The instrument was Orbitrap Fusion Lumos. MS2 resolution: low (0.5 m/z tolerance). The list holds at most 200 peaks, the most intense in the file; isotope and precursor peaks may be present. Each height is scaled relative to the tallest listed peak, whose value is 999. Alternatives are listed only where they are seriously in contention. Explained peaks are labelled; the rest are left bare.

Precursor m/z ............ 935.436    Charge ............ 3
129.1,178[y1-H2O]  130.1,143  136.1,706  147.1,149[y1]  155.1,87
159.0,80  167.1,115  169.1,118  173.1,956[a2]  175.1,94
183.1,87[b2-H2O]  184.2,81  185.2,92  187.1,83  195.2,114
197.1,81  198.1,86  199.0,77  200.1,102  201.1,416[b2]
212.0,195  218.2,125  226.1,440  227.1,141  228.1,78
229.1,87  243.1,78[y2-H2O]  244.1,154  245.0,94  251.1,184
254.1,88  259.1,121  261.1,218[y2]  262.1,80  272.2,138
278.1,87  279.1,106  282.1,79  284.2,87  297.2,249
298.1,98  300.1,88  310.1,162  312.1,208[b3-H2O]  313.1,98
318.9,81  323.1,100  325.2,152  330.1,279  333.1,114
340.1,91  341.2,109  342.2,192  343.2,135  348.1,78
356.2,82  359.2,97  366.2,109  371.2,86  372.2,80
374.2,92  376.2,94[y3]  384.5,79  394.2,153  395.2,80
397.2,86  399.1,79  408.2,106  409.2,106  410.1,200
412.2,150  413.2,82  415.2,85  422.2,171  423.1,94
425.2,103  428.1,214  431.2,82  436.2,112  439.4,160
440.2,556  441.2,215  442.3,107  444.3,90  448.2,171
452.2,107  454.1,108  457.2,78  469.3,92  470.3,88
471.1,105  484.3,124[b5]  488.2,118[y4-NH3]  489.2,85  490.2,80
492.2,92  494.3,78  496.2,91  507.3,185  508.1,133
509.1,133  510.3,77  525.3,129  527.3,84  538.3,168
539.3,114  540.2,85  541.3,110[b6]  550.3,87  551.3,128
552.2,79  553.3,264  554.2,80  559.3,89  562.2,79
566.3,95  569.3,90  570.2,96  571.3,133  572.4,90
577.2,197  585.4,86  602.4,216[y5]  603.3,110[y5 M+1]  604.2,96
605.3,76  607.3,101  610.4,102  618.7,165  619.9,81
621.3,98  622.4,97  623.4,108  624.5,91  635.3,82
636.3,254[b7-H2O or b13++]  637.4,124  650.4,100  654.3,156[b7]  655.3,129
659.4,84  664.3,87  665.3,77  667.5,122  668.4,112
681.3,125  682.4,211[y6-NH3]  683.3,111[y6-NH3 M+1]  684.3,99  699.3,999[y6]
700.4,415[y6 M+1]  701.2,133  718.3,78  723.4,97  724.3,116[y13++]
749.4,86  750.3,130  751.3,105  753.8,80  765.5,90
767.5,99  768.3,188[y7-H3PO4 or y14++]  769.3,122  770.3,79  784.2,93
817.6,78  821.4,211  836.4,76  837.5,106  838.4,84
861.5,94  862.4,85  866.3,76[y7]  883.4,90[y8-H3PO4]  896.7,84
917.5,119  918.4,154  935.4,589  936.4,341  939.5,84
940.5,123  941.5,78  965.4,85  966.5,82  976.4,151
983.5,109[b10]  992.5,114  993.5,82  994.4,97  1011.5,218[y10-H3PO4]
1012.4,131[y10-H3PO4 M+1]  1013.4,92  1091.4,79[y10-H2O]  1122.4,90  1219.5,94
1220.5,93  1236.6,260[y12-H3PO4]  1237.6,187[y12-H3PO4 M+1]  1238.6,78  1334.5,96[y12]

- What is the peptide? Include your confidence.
  SIEPGGIDITLSSSLPQAGDS(+79.97)PPEDNK, 99%

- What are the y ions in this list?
  y1, y2, y3, y5, y6, y7, y12 and y13.

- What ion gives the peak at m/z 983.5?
  Assignment for m/z 983.5: b10, i.e. the first 10 residues (SIEPGGIDIT), charge 1+.

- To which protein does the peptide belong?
  Nuclear receptor coactivator 7 (Ncoa7, Q6DFV7), residues 548 to 574.

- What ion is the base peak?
  The peak at m/z 699.3 is assigned to y6, which represents the last 6 residues (PPEDNK), charge 1+.